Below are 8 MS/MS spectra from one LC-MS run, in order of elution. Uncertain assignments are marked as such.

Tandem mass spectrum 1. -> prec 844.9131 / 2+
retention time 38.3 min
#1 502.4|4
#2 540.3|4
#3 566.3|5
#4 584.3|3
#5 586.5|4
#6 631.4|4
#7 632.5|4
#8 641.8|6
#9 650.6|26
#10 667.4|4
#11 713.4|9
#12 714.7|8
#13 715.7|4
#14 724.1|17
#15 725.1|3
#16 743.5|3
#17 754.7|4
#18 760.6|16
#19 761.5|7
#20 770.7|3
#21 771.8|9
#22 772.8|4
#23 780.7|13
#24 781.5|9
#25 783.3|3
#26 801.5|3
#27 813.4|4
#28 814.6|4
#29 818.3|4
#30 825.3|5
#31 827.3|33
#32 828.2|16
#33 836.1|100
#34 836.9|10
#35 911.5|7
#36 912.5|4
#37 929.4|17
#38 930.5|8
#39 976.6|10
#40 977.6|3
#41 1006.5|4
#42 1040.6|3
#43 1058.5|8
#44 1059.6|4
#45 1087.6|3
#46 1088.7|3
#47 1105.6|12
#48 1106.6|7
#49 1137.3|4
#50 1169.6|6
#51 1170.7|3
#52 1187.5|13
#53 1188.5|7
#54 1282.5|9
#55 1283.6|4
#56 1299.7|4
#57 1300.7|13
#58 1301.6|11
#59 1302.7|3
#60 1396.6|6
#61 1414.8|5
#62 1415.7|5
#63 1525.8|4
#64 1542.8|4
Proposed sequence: ELFH[+57.0215]ETDEEINKK
Reliability: 0.90
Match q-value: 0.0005 | Source protein: Triosephosphate isomerase (tpiA, A6QF83) | Measured neutral mass: 1687.812 Da
Fragment ions:
#1 502.4|4 "y4"
#2 540.3|4 "unassigned"
#3 566.3|5 "b4-H2O"
#4 584.3|3 "b4"
#5 586.5|4 "unassigned"
#6 631.4|4 "y5"
#7 632.5|4 "unassigned"
#8 641.8|6 "unassigned"
#9 650.6|26 "y10^2"
#10 667.4|4 "unassigned"
#11 713.4|9 "b5"
#12 714.7|8 "unassigned"
#13 715.7|4 "unassigned"
#14 724.1|17 "y11^2"
#15 725.1|3 "unassigned"
#16 743.5|3 "y6-NH3"
#17 754.7|4 "unassigned"
#18 760.6|16 "y6"
#19 761.5|7 "y6 isotope"
#20 770.7|3 "unassigned"
#21 771.8|9 "unassigned"
#22 772.8|4 "unassigned"
#23 780.7|13 "y12^2"
#24 781.5|9 "unassigned"
#25 783.3|3 "unassigned"
#26 801.5|3 "unassigned"
#27 813.4|4 "unassigned"
#28 814.6|4 "unassigned"
#29 818.3|4 "unassigned"
#30 825.3|5 "unassigned"
#31 827.3|33 "unassigned"
#32 828.2|16 "unassigned"
#33 836.1|100 "precursor-H2O^2"
#34 836.9|10 "unassigned"
#35 911.5|7 "b7-H2O"
#36 912.5|4 "b7-H2O isotope"
#37 929.4|17 "b7"
#38 930.5|8 "b7 isotope"
#39 976.6|10 "y8"
#40 977.6|3 "y8 isotope"
#41 1006.5|4 "unassigned"
#42 1040.6|3 "b8-H2O"
#43 1058.5|8 "b8"
#44 1059.6|4 "b8 isotope"
#45 1087.6|3 "y9-H2O"
#46 1088.7|3 "unassigned"
#47 1105.6|12 "y9"
#48 1106.6|7 "y9 isotope"
#49 1137.3|4 "unassigned"
#50 1169.6|6 "b9-H2O"
#51 1170.7|3 "b9-H2O isotope"
#52 1187.5|13 "b9"
#53 1188.5|7 "b9 isotope"
#54 1282.5|9 "b10-H2O or y10-NH3"
#55 1283.6|4 "unassigned"
#56 1299.7|4 "y10"
#57 1300.7|13 "b10"
#58 1301.6|11 "b10 isotope"
#59 1302.7|3 "unassigned"
#60 1396.6|6 "b11-H2O"
#61 1414.8|5 "b11"
#62 1415.7|5 "b11 isotope"
#63 1525.8|4 "b12-NH3"
#64 1542.8|4 "unassigned"

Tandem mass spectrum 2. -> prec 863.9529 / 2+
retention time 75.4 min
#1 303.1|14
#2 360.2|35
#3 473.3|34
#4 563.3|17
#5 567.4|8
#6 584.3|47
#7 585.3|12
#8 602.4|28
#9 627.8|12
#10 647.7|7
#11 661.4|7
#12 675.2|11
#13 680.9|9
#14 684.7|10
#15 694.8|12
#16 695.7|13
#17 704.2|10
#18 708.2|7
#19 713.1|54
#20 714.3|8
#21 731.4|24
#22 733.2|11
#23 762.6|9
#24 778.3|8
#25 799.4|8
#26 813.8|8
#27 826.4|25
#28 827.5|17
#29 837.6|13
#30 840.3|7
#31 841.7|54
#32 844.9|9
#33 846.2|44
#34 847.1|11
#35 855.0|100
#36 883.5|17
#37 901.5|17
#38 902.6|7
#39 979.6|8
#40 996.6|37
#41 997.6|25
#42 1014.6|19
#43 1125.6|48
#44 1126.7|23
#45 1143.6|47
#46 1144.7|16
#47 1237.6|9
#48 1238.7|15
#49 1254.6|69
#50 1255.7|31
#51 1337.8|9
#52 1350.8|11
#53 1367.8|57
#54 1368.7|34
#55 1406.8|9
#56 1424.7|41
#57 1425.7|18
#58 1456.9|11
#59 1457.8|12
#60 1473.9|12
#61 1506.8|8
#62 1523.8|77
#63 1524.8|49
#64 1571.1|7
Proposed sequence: no peptide assigned
Measured neutral mass: 1725.891 Da

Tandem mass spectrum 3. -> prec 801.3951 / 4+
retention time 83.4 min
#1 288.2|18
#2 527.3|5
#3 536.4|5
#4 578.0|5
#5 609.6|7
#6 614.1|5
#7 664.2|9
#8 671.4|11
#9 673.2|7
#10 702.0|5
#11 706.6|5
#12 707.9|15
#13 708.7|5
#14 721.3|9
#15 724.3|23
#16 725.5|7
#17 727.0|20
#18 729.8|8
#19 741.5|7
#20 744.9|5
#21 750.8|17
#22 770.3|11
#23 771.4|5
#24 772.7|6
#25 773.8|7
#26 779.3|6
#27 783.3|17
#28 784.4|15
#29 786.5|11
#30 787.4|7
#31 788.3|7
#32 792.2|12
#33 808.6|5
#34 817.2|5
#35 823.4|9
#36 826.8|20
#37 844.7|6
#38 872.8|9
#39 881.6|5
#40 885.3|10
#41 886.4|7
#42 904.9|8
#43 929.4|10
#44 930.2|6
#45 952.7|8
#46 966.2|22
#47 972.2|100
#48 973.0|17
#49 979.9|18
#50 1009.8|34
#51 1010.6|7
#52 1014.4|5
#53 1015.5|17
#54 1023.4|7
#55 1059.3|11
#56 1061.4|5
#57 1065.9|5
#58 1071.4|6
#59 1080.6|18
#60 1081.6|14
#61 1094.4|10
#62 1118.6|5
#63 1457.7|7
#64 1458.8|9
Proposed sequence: [+57.0215]-MGANIEVDEGTATIKPSTLHGAEVYASDLR
Reliability: 0.40
Other contenders: M[+57.0215]GANIEVDEGTATIKPSTLHGAEVYASDLR (0.15); MGANIE[+57.0215]VDEGTATIKPSTLHGAEVYASDLR (0.05)
The site of the modification is ambiguous.
Measured neutral mass: 3201.551 Da
Fragment ions, assuming the first:
#1 288.2|18 "y2"
#2 527.3|5 "b5-NH3"
#3 536.4|5 "unassigned"
#4 578.0|5 "unassigned"
#5 609.6|7 "y11^2"
#6 614.1|5 "unassigned"
#7 664.2|9 "unassigned"
#8 671.4|11 "unassigned"
#9 673.2|7 "b6"
#10 702.0|5 "unassigned"
#11 706.6|5 "unassigned"
#12 707.9|15 "unassigned"
#13 708.7|5 "unassigned"
#14 721.3|9 "unassigned"
#15 724.3|23 "y6"
#16 725.5|7 "y6 isotope"
#17 727.0|20 "unassigned"
#18 729.8|8 "unassigned"
#19 741.5|7 "unassigned"
#20 744.9|5 "unassigned"
#21 750.8|17 "unassigned"
#22 770.3|11 "unassigned"
#23 771.4|5 "unassigned"
#24 772.7|6 "unassigned"
#25 773.8|7 "unassigned"
#26 779.3|6 "unassigned"
#27 783.3|17 "unassigned"
#28 784.4|15 "unassigned"
#29 786.5|11 "unassigned"
#30 787.4|7 "unassigned"
#31 788.3|7 "unassigned"
#32 792.2|12 "unassigned"
#33 808.6|5 "y15^2"
#34 817.2|5 "unassigned"
#35 823.4|9 "y7"
#36 826.8|20 "unassigned"
#37 844.7|6 "unassigned"
#38 872.8|9 "y16^2"
#39 881.6|5 "unassigned"
#40 885.3|10 "unassigned"
#41 886.4|7 "unassigned"
#42 904.9|8 "unassigned"
#43 929.4|10 "y17^2"
#44 930.2|6 "unassigned"
#45 952.7|8 "unassigned"
#46 966.2|22 "unassigned"
#47 972.2|100 "unassigned"
#48 973.0|17 "unassigned"
#49 979.9|18 "y18^2"
#50 1009.8|34 "unassigned"
#51 1010.6|7 "unassigned"
#52 1014.4|5 "unassigned"
#53 1015.5|17 "y19^2"
#54 1023.4|7 "y9"
#55 1059.3|11 "unassigned"
#56 1061.4|5 "unassigned"
#57 1065.9|5 "unassigned"
#58 1071.4|6 "unassigned"
#59 1080.6|18 "y10"
#60 1081.6|14 "y10 isotope"
#61 1094.4|10 "y21^2"
#62 1118.6|5 "unassigned"
#63 1457.7|7 "unassigned"
#64 1458.8|9 "unassigned"

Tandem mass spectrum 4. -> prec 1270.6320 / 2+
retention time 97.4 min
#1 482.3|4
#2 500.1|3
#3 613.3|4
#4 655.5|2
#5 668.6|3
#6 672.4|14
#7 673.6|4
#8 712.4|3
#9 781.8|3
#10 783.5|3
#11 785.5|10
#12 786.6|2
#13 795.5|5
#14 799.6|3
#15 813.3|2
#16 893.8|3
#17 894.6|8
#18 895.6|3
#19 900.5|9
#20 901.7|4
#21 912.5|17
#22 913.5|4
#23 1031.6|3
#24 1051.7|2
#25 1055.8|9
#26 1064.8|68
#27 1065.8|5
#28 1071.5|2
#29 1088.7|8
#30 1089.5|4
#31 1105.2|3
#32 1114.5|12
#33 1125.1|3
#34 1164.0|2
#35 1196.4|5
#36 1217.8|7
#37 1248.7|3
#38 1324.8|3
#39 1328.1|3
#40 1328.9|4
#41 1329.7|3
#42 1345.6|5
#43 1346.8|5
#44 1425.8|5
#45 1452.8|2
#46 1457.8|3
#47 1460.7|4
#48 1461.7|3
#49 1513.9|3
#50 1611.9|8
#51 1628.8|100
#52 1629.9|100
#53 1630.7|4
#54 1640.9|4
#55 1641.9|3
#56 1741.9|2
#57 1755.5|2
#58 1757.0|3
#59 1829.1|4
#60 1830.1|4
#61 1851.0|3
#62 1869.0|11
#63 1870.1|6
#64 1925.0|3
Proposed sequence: none found
Measured neutral mass: 2539.249 Da

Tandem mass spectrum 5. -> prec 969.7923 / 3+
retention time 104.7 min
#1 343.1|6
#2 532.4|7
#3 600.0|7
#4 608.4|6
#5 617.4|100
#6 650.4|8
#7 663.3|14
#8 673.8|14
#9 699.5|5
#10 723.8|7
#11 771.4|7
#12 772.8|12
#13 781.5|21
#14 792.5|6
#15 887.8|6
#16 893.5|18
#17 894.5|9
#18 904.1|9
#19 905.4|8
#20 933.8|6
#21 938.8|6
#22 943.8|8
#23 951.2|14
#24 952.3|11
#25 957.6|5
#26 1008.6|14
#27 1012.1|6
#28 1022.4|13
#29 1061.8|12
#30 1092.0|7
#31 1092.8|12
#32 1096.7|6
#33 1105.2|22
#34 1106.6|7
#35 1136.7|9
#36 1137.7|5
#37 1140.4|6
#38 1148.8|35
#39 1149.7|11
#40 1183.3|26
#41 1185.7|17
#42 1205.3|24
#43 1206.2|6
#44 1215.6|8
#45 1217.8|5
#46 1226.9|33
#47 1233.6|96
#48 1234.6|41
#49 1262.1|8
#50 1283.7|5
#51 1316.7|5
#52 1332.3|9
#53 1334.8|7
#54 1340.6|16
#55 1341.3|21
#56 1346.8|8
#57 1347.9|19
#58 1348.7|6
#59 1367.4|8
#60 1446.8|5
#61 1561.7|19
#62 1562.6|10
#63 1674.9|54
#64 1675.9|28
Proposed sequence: [+57.0215]-GLDISGVSHVYNFDIPQDTESYTHR
Reliability: 0.70
Measured neutral mass: 2906.355 Da
Fragment ions:
#1 343.1|6 "b3"
#2 532.4|7 "unassigned"
#3 600.0|7 "unassigned"
#4 608.4|6 "unassigned"
#5 617.4|100 "y10^2"
#6 650.4|8 "b12^2"
#7 663.3|14 "y5"
#8 673.8|14 "y11^2"
#9 699.5|5 "b7"
#10 723.8|7 "b13^2"
#11 771.4|7 "unassigned"
#12 772.8|12 "unassigned"
#13 781.5|21 "b14^2"
#14 792.5|6 "y6"
#15 887.8|6 "unassigned"
#16 893.5|18 "y7"
#17 894.5|9 "y7 isotope"
#18 904.1|9 "unassigned"
#19 905.4|8 "unassigned"
#20 933.8|6 "unassigned"
#21 938.8|6 "unassigned"
#22 943.8|8 "y15^2"
#23 951.2|14 "unassigned"
#24 952.3|11 "unassigned"
#25 957.6|5 "unassigned"
#26 1008.6|14 "y8"
#27 1012.1|6 "unassigned"
#28 1022.4|13 "b10"
#29 1061.8|12 "y17^2"
#30 1092.0|7 "unassigned"
#31 1092.8|12 "unassigned"
#32 1096.7|6 "unassigned"
#33 1105.2|22 "y18^2"
#34 1106.6|7 "unassigned"
#35 1136.7|9 "y9"
#36 1137.7|5 "y9 isotope"
#37 1140.4|6 "unassigned"
#38 1148.8|35 "unassigned"
#39 1149.7|11 "unassigned"
#40 1183.3|26 "y20^2"
#41 1185.7|17 "b11"
#42 1205.3|24 "unassigned"
#43 1206.2|6 "unassigned"
#44 1215.6|8 "y10-H2O"
#45 1217.8|5 "y21-H2O^2"
#46 1226.9|33 "y21^2"
#47 1233.6|96 "y10"
#48 1234.6|41 "y10 isotope"
#49 1262.1|8 "unassigned"
#50 1283.7|5 "unassigned"
#51 1316.7|5 "unassigned"
#52 1332.3|9 "unassigned"
#53 1334.8|7 "unassigned"
#54 1340.6|16 "y23^2"
#55 1341.3|21 "unassigned"
#56 1346.8|8 "y11"
#57 1347.9|19 "unassigned"
#58 1348.7|6 "unassigned"
#59 1367.4|8 "b24^2"
#60 1446.8|5 "b13"
#61 1561.7|19 "b14"
#62 1562.6|10 "b14 isotope"
#63 1674.9|54 "b15"
#64 1675.9|28 "b15 isotope"

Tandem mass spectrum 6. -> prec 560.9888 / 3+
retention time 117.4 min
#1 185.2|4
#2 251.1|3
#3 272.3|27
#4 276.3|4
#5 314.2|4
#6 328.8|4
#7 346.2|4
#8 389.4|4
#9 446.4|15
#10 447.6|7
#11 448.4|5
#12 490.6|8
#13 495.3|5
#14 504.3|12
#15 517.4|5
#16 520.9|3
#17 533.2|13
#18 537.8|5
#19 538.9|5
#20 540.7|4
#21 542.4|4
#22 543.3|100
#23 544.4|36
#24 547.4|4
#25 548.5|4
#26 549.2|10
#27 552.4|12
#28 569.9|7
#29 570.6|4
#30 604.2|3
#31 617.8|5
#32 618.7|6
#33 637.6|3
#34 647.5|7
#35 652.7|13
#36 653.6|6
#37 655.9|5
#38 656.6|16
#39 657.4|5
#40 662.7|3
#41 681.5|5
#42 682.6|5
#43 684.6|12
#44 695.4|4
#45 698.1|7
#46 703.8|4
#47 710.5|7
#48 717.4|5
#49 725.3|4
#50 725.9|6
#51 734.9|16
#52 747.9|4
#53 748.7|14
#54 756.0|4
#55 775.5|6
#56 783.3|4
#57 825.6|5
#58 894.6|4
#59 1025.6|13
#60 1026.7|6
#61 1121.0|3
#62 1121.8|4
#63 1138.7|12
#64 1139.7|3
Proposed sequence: VITPELN[+0.9840]GSILPGITR
Reliability: 0.95
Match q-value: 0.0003 | Source protein: Probable branched-chain-amino-acid aminotransferase (ilvE, P63512) | Measured neutral mass: 1679.945 Da
Fragment ions:
#1 185.2|4 "a2"
#2 251.1|3 "unassigned"
#3 272.3|27 "y5^2"
#4 276.3|4 "y2"
#5 314.2|4 "b3"
#6 328.8|4 "unassigned"
#7 346.2|4 "unassigned"
#8 389.4|4 "y3"
#9 446.4|15 "y4"
#10 447.6|7 "unassigned"
#11 448.4|5 "unassigned"
#12 490.6|8 "unassigned"
#13 495.3|5 "unassigned"
#14 504.3|12 "b10-H2O^2"
#15 517.4|5 "unassigned"
#16 520.9|3 "unassigned"
#17 533.2|13 "unassigned"
#18 537.8|5 "unassigned"
#19 538.9|5 "unassigned"
#20 540.7|4 "unassigned"
#21 542.4|4 "unassigned"
#22 543.3|100 "y5"
#23 544.4|36 "y5 isotope"
#24 547.4|4 "unassigned"
#25 548.5|4 "unassigned"
#26 549.2|10 "unassigned"
#27 552.4|12 "unassigned"
#28 569.9|7 "b11^2"
#29 570.6|4 "unassigned"
#30 604.2|3 "unassigned"
#31 617.8|5 "unassigned"
#32 618.7|6 "unassigned"
#33 637.6|3 "unassigned"
#34 647.5|7 "unassigned"
#35 652.7|13 "unassigned"
#36 653.6|6 "unassigned"
#37 655.9|5 "unassigned"
#38 656.6|16 "y6"
#39 657.4|5 "y6 isotope"
#40 662.7|3 "unassigned"
#41 681.5|5 "unassigned"
#42 682.6|5 "unassigned"
#43 684.6|12 "y13^2"
#44 695.4|4 "unassigned"
#45 698.1|7 "unassigned"
#46 703.8|4 "unassigned"
#47 710.5|7 "unassigned"
#48 717.4|5 "unassigned"
#49 725.3|4 "unassigned"
#50 725.9|6 "unassigned"
#51 734.9|16 "y14^2"
#52 747.9|4 "unassigned"
#53 748.7|14 "unassigned"
#54 756.0|4 "unassigned"
#55 775.5|6 "unassigned"
#56 783.3|4 "unassigned"
#57 825.6|5 "b8"
#58 894.6|4 "unassigned"
#59 1025.6|13 "b10"
#60 1026.7|6 "b10 isotope"
#61 1121.0|3 "unassigned"
#62 1121.8|4 "unassigned"
#63 1138.7|12 "b11"
#64 1139.7|3 "b11 isotope"

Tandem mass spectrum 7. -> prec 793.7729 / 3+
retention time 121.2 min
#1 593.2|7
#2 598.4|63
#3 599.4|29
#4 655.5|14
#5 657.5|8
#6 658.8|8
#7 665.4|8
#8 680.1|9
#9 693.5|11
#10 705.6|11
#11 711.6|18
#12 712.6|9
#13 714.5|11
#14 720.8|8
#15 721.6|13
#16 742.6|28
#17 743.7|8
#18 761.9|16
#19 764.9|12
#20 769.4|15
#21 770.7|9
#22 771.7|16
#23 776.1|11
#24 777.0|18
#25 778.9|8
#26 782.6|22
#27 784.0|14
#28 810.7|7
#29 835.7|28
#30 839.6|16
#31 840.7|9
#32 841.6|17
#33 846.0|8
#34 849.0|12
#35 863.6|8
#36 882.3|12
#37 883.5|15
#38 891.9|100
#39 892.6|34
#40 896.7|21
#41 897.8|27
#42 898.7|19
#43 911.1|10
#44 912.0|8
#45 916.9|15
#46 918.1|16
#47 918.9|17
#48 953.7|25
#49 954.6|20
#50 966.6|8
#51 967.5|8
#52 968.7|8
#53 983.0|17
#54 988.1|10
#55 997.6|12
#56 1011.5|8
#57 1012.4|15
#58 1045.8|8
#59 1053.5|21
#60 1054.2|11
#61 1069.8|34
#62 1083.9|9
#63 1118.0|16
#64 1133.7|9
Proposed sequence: [+57.0215]-FKQVTDYVFIGAGGGAIPLLQK
Reliability: 0.60
Other contenders: FK[+57.0215]QVTDYVFIGAGGGAIPLLQK (0.10)
The site of the modification is ambiguous.
Measured neutral mass: 2378.297 Da
Fragment ions, assuming the first:
#1 593.2|7 "unassigned"
#2 598.4|63 "y5"
#3 599.4|29 "y5 isotope"
#4 655.5|14 "unassigned"
#5 657.5|8 "unassigned"
#6 658.8|8 "unassigned"
#7 665.4|8 "unassigned"
#8 680.1|9 "unassigned"
#9 693.5|11 "y6-H2O"
#10 705.6|11 "unassigned"
#11 711.6|18 "y6"
#12 712.6|9 "y6 isotope"
#13 714.5|11 "unassigned"
#14 720.8|8 "unassigned"
#15 721.6|13 "unassigned"
#16 742.6|28 "b13^2"
#17 743.7|8 "unassigned"
#18 761.9|16 "unassigned"
#19 764.9|12 "unassigned"
#20 769.4|15 "unassigned"
#21 770.7|9 "unassigned"
#22 771.7|16 "unassigned"
#23 776.1|11 "unassigned"
#24 777.0|18 "unassigned"
#25 778.9|8 "unassigned"
#26 782.6|22 "y7"
#27 784.0|14 "unassigned"
#28 810.7|7 "unassigned"
#29 835.7|28 "unassigned"
#30 839.6|16 "y8"
#31 840.7|9 "y8 isotope"
#32 841.6|17 "unassigned"
#33 846.0|8 "unassigned"
#34 849.0|12 "unassigned"
#35 863.6|8 "unassigned"
#36 882.3|12 "unassigned"
#37 883.5|15 "unassigned"
#38 891.9|100 "b17^2"
#39 892.6|34 "unassigned"
#40 896.7|21 "y9"
#41 897.8|27 "unassigned"
#42 898.7|19 "unassigned"
#43 911.1|10 "unassigned"
#44 912.0|8 "unassigned"
#45 916.9|15 "unassigned"
#46 918.1|16 "unassigned"
#47 918.9|17 "unassigned"
#48 953.7|25 "y10"
#49 954.6|20 "unassigned"
#50 966.6|8 "unassigned"
#51 967.5|8 "unassigned"
#52 968.7|8 "unassigned"
#53 983.0|17 "unassigned"
#54 988.1|10 "unassigned"
#55 997.6|12 "unassigned"
#56 1011.5|8 "unassigned"
#57 1012.4|15 "unassigned"
#58 1045.8|8 "unassigned"
#59 1053.5|21 "unassigned"
#60 1054.2|11 "unassigned"
#61 1069.8|34 "unassigned"
#62 1083.9|9 "unassigned"
#63 1118.0|16 "unassigned"
#64 1133.7|9 "unassigned"

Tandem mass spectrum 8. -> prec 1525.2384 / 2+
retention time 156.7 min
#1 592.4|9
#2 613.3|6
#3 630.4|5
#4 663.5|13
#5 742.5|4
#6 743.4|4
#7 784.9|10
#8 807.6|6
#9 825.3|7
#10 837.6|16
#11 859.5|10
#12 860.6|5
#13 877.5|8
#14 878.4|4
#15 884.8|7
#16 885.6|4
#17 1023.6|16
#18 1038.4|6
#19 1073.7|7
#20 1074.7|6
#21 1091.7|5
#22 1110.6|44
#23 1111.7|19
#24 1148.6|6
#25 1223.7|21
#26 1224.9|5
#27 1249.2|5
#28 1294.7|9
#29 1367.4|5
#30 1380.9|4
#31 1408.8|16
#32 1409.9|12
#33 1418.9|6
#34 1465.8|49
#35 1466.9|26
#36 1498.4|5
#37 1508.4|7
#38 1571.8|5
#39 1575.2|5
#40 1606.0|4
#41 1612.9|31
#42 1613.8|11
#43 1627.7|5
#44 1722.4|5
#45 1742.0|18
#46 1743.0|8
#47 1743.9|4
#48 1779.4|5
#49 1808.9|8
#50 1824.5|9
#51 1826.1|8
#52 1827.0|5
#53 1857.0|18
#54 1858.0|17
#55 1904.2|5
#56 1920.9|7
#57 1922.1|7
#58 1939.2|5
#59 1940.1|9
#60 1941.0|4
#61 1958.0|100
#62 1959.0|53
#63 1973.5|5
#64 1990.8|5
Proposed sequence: STFNNTIVTITDEFGNALSWSSAGALGFK picked at isotope +1
Reliability: 0.75
Measured neutral mass: 3048.462 Da (M+1 peak)
Fragment ions:
#1 592.4|9 "y6"
#2 613.3|6 "unassigned"
#3 630.4|5 "unassigned"
#4 663.5|13 "y7"
#5 742.5|4 "unassigned"
#6 743.4|4 "unassigned"
#7 784.9|10 "unassigned"
#8 807.6|6 "unassigned"
#9 825.3|7 "unassigned"
#10 837.6|16 "y9"
#11 859.5|10 "b8-H2O"
#12 860.6|5 "unassigned"
#13 877.5|8 "b8"
#14 878.4|4 "b8 isotope"
#15 884.8|7 "unassigned"
#16 885.6|4 "unassigned"
#17 1023.6|16 "y10"
#18 1038.4|6 "unassigned"
#19 1073.7|7 "b10-H2O"
#20 1074.7|6 "unassigned"
#21 1091.7|5 "b10"
#22 1110.6|44 "y11"
#23 1111.7|19 "y11 isotope"
#24 1148.6|6 "unassigned"
#25 1223.7|21 "y12"
#26 1224.9|5 "unassigned"
#27 1249.2|5 "unassigned"
#28 1294.7|9 "y13"
#29 1367.4|5 "unassigned"
#30 1380.9|4 "unassigned"
#31 1408.8|16 "y14"
#32 1409.9|12 "y14 isotope"
#33 1418.9|6 "unassigned"
#34 1465.8|49 "y15"
#35 1466.9|26 "y15 isotope"
#36 1498.4|5 "unassigned"
#37 1508.4|7 "unassigned"
#38 1571.8|5 "unassigned"
#39 1575.2|5 "unassigned"
#40 1606.0|4 "unassigned"
#41 1612.9|31 "y16"
#42 1613.8|11 "y16 isotope"
#43 1627.7|5 "unassigned"
#44 1722.4|5 "unassigned"
#45 1742.0|18 "y17"
#46 1743.0|8 "y17 isotope"
#47 1743.9|4 "unassigned"
#48 1779.4|5 "unassigned"
#49 1808.9|8 "b17-NH3"
#50 1824.5|9 "unassigned"
#51 1826.1|8 "b17"
#52 1827.0|5 "b17 isotope"
#53 1857.0|18 "y18"
#54 1858.0|17 "y18 isotope"
#55 1904.2|5 "unassigned"
#56 1920.9|7 "unassigned"
#57 1922.1|7 "unassigned"
#58 1939.2|5 "b18"
#59 1940.1|9 "y19-H2O"
#60 1941.0|4 "unassigned"
#61 1958.0|100 "y19"
#62 1959.0|53 "y19 isotope"
#63 1973.5|5 "unassigned"
#64 1990.8|5 "unassigned"

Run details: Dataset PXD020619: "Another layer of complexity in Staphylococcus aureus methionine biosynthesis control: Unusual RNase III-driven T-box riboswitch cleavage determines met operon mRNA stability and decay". The sample originates from Staphylococcus aureus subsp. aureus str. Newman. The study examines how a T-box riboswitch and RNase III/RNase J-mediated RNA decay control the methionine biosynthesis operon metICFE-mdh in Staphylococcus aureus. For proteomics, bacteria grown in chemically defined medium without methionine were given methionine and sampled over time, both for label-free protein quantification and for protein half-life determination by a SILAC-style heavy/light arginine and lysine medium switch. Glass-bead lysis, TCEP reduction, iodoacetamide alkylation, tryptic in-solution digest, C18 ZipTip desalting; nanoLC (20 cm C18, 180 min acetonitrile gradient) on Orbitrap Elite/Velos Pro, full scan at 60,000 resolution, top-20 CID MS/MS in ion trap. Conditions of this sample: strain: Newman; material: cells; medium: chemically defined medium without methionine; treatment: methionine addition after methionine deprivation; dose: 10 mM methionine; time: 240 min after methionine addition; method: Orbitrap Elite, label-free. Digestion protease: trypsin. Precursor fragmentation: CID. Fragment masses are of low resolution, good to about 0.5 m/z.